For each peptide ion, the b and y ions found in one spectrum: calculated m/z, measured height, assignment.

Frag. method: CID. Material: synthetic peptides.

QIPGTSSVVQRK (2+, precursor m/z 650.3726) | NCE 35
242.150;3 = b2+
530.341;100 = y4+
577.320;3 = b11++
586.343;1 = y11++
629.409;1 = y5+
803.473;3 = y7+
1058.595;29 = y10+

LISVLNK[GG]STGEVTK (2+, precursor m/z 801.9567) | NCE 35
227.175;1 = b2+
248.160;6 = y2+
314.207;5 = b3+
347.229;10 = y3+
413.276;9 = b4+
476.271;7 = y4+
482.259;3 = y8++
526.360;6 = b5+
533.293;22 = y5+
535.814;1 = b9++
539.280;8 = y9++
595.822;22 = y10++
634.341;21 = y6+
640.403;5 = b6+
645.357;17 = y11++
688.873;100 = y12++
721.373;61 = y7+
728.904;3 = b13++
745.415;70 = y13++
882.541;24 = b7+
963.511;28 = y8+
969.573;9 = b8+
1070.620;8 = b9+
1077.553;61 = y9+
1127.642;4 = b10+
1190.638;39 = y10+
1256.684;10 = b11+
1289.706;7 = y11+
1355.753;11 = b12+
1376.738;16 = y12+
1456.801;7 = b13+

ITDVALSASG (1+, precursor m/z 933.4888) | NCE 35
434.225;4 = y5+
500.271;17 = b5+
505.262;5 = y6+
604.330;2 = y7+
613.356;29 = b6+
700.388;21 = b7+
719.357;1 = y8+
771.425;100 = b8+
858.457;53 = b9+

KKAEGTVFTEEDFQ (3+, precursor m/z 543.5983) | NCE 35
294.145;3 = y2+
357.711;5 = b7++
431.245;7 = b8++
481.769;5 = b9++
610.812;5 = b11++
667.257;2 = y5+
668.325;15 = b12++
714.414;1 = b7+
741.859;100 = b13++
750.846;6 = y13++
768.305;2 = y6+
915.373;2 = y7+

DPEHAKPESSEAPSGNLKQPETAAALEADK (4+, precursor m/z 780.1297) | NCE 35
333.177;1 = y3+
452.712;2 = b8++
462.219;2 = y4+
479.188;2 = b4+
539.744;2 = b10++
550.226;5 = b5+
558.283;8 = y11++
575.304;4 = y5+
581.635;1 = y17+++
582.936;11 = b17+++
604.265;9 = b11++
613.986;14 = y18+++
622.312;5 = y12++
625.634;2 = b18+++
637.665;4 = y19+++
639.784;45 = b12++
646.341;4 = y6+
668.320;9 = b19+++
678.321;3 = b6+
686.359;3 = y13++
688.310;3 = b13++
717.378;7 = y7+
731.826;3 = b14++
738.701;2 = y22+++
742.901;4 = y14++
743.685;4 = b21+++
760.337;3 = b15++
788.415;4 = y8+
801.047;2 = b23+++
814.066;5 = y24+++
817.358;5 = b16++
824.726;3 = b24+++
828.434;7 = y16++
848.405;4 = b25+++
856.764;4 = y25+++
871.950;9 = y17++
873.900;12 = b17++
880.443;3 = y26+++
889.463;7 = y9+
904.416;1 = b8+
920.476;100 = y18++
926.130;8 = y27+++
929.114;3 = b27+++
937.948;8 = b18++
952.793;1 = b28+++
955.995;16 = y19++
969.144;3 = y28+++
991.448;3 = b9+
1001.977;2 = b19++
1018.505;2 = y10+
1020.516;4 = y20++
1064.032;2 = y21++
1107.548;3 = y22++
1115.558;26 = y11+
1207.523;2 = b11+
1220.596;1 = y24++
1243.616;4 = y12+
1278.560;8 = b12+

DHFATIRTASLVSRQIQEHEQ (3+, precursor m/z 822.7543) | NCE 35
253.093;5 = b2+
400.162;5 = b3+
413.178;11 = y3+
471.199;2 = b4+
507.262;4 = b9++
542.221;5 = y4+
550.778;2 = b10++
572.246;2 = b5+
607.320;2 = b11++
627.315;2 = y10++
670.279;5 = y5+
683.857;11 = y11++
685.330;9 = b6+
700.370;4 = b13++
727.373;4 = y12++
762.892;4 = y13++
778.421;65 = b14++
783.363;7 = y6+
813.416;21 = y14++
841.432;4 = b7+
842.450;14 = b15++
891.466;5 = y15++
898.992;26 = b16++
911.422;4 = y7+
942.479;2 = b8+
948.008;4 = y16++
963.021;28 = b17++
998.532;9 = y17++
1013.516;16 = b9+
1027.542;100 = b18++
1034.051;26 = y18++
1067.523;2 = y8+
1096.072;68 = b19++
1100.548;2 = b10+
1107.585;33 = y19++
1154.555;4 = y9+
1160.593;21 = b20++
1213.632;2 = b11+
1253.623;2 = y10+

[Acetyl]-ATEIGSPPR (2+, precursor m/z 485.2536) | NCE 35
175.119;7 = y1+
215.103;3 = b2+
228.632;1 = y4++
272.172;5 = y2+
313.685;3 = y6++
344.145;34 = b3+
369.224;70 = y3+
378.206;4 = y7++
428.730;34 = y8++
456.257;52 = y4+
457.229;100 = b4+
513.278;99 = y5+
514.251;59 = b5+
601.283;67 = b6+
626.362;21 = y6+
698.336;3 = b7+
755.405;2 = y7+
795.388;3 = b8+
856.452;1 = y8+

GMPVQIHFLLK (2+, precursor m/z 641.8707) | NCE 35
260.197;1 = y2+
373.281;1 = y3+
382.200;2 = b7++
499.313;1 = y8++
513.249;2 = b5+
520.349;4 = y4+
547.840;100 = y9++
568.818;1 = b10++
613.360;12 = y10++
626.333;5 = b6+
657.408;5 = y5+
763.392;3 = b7+
770.492;5 = y6+
898.551;8 = y7+
997.619;2 = y8+
1023.544;2 = b9+
1094.672;5 = y9+
1136.629;2 = b10+

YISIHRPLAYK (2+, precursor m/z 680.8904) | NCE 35
277.155;10 = b2+
310.176;9 = y2+
364.187;10 = b3+
381.213;6 = y3+
434.245;3 = b7++
442.759;8 = y7++
477.271;3 = b4+
490.787;4 = b8++
494.297;4 = y4+
499.301;12 = y8++
526.306;20 = b9++
542.817;100 = y9++
591.350;32 = y5+
599.359;16 = y10++
607.838;45 = b10++
614.330;15 = b5+
747.451;32 = y6+
770.431;37 = b6+
867.484;6 = b7+
884.510;62 = y7+
980.568;12 = b8+
997.594;10 = y8+
1051.605;32 = b9+
1084.626;51 = y9+
1214.668;18 = b10+

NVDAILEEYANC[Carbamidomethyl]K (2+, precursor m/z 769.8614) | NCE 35
307.143;21 = y2+
329.146;8 = b3+
400.183;23 = b4+
421.186;88 = y3+
457.190;1 = y7++
492.223;44 = y4+
513.267;44 = b5+
626.351;33 = b6+
655.287;52 = y5+
663.306;5 = y11++
712.840;3 = y12++
755.393;25 = b7+
784.329;47 = y6+
884.436;34 = b8+
913.372;78 = y7+
1026.456;96 = y8+
1047.499;45 = b9+
1118.536;100 = b10+
1139.540;27 = y9+
1210.577;8 = y10+
1232.579;23 = b11+
1325.604;36 = y11+
1392.610;11 = b12+